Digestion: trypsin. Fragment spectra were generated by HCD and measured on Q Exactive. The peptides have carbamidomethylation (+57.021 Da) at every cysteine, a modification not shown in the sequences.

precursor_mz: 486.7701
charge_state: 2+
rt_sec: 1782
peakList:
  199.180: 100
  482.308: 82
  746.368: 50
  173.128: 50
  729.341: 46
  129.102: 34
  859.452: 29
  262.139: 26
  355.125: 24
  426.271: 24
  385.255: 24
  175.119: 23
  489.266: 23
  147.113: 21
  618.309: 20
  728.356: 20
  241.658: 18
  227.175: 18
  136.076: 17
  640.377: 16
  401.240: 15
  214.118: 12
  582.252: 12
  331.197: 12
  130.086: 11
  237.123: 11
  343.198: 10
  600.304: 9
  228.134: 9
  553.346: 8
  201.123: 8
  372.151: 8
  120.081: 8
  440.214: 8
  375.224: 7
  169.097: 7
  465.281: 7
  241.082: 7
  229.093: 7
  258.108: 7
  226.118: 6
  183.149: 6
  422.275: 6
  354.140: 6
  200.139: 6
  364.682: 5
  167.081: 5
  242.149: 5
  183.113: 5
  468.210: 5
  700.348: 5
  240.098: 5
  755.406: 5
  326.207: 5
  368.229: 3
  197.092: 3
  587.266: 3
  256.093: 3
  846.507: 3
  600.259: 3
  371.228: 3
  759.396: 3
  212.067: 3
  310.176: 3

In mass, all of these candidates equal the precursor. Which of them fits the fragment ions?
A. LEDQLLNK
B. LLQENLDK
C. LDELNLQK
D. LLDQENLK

Choose B, LLQENLDK.

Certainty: confident, 99%
Matched peaks: 199.18 [a2], 746.37 [y6], 729.34 [y6-NH3], 129.10 [y1-H2O], 859.45 [y7], 262.14 [y2], 489.27 [y4], 147.11 [y1], 618.31 [y5], 728.36 [y6-H2O], 227.18 [b2], 130.09 [y1-NH3], 600.30 [y5-H2O], 228.13 [int. NL], 372.15 [int. QEN], 375.22 [y3], 258.11 [int. QE], 354.14 [int. QEN-H2O], 200.14 [int. NL-CO], 364.68 [y6-H2O 2+], 242.15 [int. LQ], 240.10 [int. QE-H2O]